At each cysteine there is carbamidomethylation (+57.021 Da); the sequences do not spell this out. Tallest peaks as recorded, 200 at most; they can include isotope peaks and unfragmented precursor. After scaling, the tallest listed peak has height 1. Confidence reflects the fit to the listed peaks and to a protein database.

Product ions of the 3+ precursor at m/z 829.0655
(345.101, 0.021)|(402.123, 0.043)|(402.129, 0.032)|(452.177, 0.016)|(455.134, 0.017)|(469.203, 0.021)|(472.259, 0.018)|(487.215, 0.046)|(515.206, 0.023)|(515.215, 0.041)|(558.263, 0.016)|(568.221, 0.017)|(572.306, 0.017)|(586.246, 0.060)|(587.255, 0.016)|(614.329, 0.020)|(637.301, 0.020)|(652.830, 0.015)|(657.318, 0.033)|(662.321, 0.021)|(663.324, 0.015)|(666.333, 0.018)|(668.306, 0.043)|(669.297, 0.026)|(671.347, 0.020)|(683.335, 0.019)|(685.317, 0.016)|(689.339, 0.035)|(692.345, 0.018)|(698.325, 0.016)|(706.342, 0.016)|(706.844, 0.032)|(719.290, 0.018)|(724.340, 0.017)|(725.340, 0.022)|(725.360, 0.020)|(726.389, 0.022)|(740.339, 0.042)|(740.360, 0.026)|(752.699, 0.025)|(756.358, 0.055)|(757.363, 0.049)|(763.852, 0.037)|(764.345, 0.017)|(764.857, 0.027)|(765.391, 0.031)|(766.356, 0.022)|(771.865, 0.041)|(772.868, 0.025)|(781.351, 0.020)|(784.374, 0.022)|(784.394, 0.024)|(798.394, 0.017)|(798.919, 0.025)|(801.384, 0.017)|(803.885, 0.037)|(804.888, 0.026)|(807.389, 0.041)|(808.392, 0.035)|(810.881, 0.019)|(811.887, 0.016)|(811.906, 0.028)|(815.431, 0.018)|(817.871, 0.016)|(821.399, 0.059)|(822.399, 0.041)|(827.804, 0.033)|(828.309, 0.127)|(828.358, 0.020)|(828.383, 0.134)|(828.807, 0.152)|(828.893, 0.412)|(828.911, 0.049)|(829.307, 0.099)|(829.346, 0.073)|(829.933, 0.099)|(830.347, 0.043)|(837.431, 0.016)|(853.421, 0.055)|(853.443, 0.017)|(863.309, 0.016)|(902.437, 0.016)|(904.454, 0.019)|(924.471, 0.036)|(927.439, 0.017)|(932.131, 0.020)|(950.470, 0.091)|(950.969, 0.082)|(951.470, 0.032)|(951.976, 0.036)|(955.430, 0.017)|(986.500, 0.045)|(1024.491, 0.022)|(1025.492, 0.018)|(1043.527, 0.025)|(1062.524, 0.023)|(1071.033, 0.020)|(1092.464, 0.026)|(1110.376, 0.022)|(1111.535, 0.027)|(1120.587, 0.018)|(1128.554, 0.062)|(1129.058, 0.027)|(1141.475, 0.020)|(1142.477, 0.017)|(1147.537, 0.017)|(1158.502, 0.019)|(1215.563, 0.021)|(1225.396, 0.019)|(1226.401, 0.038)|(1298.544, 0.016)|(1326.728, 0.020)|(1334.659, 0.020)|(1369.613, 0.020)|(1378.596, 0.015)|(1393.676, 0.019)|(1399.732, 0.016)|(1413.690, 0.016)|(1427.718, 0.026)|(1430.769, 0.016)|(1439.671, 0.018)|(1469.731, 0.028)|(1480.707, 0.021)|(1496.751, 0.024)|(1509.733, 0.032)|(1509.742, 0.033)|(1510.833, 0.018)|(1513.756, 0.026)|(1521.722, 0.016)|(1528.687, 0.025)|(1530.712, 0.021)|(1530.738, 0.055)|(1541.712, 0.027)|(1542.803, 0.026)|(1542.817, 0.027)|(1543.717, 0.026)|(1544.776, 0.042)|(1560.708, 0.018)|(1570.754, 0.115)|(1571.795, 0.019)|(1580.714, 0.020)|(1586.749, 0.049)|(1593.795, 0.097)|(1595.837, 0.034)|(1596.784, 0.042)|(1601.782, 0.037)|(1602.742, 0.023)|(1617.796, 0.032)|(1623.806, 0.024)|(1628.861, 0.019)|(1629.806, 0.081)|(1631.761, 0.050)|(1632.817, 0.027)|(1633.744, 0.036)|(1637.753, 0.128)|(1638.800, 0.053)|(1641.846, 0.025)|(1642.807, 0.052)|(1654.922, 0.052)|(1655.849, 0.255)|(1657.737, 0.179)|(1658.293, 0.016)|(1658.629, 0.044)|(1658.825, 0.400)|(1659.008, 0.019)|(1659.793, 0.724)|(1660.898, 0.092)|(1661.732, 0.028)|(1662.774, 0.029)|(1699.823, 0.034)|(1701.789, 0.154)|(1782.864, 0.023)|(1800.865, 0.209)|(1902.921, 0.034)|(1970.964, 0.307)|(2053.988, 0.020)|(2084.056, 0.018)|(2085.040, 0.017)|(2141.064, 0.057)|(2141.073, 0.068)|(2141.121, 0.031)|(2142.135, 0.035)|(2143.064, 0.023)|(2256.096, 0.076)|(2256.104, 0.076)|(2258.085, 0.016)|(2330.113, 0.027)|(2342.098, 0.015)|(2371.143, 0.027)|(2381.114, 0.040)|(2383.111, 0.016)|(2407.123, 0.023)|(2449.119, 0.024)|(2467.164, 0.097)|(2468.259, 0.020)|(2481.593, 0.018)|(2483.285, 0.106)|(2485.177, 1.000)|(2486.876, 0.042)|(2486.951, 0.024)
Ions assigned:
ion	m/z
y6	669.297
y7 +A	740.339
y8 +L	853.421
y9 +A	924.471
y14	1513.756
y15 +G	1570.754
y16 +M	1701.789
y17 +V	1800.865
y18^2 +V	950.470
y19 +A	1970.964
y20 +L	2084.056
y21 +G	2141.064
y21^2	1071.033
y22 +N[Deamidated]	2256.096
y22^2	1128.554
y22^3	752.699
y23 +D	2371.143
b3 +NDN[Deamidated]	345.101
b4 +G	402.123
b5 +L	515.206
b6 +A	586.246
b7 +V	685.317
b8 +V	784.374
b15^2	781.351
y10-18	1043.527
y17-18	1782.864
y21-17^2	1062.524
b10-17	955.430
b11-17	1092.464
b15-18	1543.717
b23-17^2	1147.537
a5	487.215
a7	657.318
prec	2485.177
b6 isotope	587.255
y18^2 isotope	950.969
y18^2 2nd isotope	951.470
y18^2 3rd isotope	951.976
y22^2 isotope	1129.058
Matches:
1) NDN[Deamidated]GLAVVMGHEVSHALAGHGNER (98%)
PTMs: deamidation on N3 | Formula: C102H161N35O36S | Calculated monoisotopic mass: 2484.1564 Da | Backbone bonds with an ion: 14 of 23 | Measured neutral mass: 2484.175 Da | Order not shown by the fragments: H11-H15, G19-R24

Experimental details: Origin (species): Chryseobacterium nematophagum. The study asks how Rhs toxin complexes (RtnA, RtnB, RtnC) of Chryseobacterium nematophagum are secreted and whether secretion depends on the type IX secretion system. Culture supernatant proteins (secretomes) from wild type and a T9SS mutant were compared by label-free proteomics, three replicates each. Conditions of this sample: material: culture supernatant (secreted proteins); time: overnight culture; extract: TCA precipitation. Cleaved with trypsin. Measured on timsTOF HT.